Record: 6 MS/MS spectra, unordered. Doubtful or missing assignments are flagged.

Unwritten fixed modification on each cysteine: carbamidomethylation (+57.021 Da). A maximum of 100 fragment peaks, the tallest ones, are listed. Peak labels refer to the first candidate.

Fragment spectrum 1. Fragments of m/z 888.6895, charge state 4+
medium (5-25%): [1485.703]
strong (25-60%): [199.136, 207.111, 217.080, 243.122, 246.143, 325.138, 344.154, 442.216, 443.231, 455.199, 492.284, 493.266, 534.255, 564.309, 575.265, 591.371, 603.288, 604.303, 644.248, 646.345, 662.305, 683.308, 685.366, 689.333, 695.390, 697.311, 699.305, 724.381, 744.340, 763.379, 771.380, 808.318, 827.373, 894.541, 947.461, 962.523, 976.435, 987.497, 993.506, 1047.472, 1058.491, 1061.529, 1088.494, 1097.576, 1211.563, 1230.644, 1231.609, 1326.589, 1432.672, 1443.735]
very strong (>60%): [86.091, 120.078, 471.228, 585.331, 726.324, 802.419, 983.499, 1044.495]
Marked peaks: -
Leading candidate: no reliable match

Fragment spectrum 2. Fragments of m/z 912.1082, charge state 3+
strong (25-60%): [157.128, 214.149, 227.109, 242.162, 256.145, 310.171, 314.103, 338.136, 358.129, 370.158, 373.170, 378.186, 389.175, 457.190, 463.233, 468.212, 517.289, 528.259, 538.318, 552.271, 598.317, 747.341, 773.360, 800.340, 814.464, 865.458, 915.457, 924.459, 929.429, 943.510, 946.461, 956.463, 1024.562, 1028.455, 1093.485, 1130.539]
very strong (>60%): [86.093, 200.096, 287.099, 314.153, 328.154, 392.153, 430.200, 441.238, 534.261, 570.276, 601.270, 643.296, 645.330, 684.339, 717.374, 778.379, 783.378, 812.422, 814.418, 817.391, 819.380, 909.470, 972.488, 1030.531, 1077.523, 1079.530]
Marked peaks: 310.171: y2 | 717.374: y5 | 814.418: y6 | 915.457: y7 | 972.488: y8 | 441.238: b4 | 528.259: y9-H2O²⁺ | 773.360: b6-NH3
Leading candidate: AQQLWYAIIESQTETGTPYMLYK
Chance of being right: 0.70

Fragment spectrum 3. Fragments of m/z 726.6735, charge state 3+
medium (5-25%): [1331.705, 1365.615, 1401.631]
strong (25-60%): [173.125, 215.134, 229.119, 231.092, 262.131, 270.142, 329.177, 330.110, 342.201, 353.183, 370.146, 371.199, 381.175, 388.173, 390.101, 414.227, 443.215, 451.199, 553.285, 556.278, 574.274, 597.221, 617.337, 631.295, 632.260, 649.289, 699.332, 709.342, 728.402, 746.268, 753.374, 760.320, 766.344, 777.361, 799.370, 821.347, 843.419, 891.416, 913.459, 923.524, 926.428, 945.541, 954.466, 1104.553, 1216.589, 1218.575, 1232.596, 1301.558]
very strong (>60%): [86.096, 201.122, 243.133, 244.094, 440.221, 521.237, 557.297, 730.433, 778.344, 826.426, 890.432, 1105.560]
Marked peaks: -
Leading candidate: unknown

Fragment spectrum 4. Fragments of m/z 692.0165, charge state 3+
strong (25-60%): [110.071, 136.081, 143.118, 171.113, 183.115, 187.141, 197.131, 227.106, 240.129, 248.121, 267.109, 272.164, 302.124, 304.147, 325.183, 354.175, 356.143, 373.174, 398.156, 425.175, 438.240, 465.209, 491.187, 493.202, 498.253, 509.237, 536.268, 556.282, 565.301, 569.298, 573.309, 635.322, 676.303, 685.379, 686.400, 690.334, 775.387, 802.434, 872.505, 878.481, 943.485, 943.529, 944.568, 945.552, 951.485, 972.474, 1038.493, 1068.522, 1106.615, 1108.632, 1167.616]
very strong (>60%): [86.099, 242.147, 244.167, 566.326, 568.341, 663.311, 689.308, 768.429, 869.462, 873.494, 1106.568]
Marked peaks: -
Leading candidate: unknown

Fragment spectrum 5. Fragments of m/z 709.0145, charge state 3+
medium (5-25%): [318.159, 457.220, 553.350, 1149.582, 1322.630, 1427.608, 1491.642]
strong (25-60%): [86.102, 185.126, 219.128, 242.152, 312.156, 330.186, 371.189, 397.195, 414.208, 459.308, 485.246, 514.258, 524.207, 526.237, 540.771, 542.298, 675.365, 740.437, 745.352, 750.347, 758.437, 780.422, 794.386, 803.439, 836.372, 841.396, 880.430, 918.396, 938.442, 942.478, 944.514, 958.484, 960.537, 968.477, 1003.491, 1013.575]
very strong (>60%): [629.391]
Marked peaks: -
Leading candidate: no confident match

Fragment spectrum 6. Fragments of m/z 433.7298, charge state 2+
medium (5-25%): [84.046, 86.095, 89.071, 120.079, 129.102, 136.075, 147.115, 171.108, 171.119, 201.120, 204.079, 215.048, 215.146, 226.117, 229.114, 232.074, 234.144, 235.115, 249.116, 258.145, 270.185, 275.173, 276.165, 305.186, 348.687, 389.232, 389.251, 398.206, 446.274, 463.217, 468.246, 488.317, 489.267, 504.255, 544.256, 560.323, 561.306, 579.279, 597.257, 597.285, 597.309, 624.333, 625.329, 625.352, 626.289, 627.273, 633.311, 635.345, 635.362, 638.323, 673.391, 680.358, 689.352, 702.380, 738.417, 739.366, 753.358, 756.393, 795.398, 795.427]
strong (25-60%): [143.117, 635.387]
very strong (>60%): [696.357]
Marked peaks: 276.165: y2 | 389.251: y3 | 488.317: y4 | 635.387: y5 | 232.074: b2 | 204.079: a2 | 86.095: imm L/I | 120.079: imm F
Leading candidate: CAFVLTR
Chance of being right: 0.65

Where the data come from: This one is from Homo sapiens. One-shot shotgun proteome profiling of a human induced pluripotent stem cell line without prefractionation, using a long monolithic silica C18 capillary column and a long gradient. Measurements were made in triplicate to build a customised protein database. The proteins had been digested by trypsin. Measurements were performed with TripleTOF 5600 as the instrument.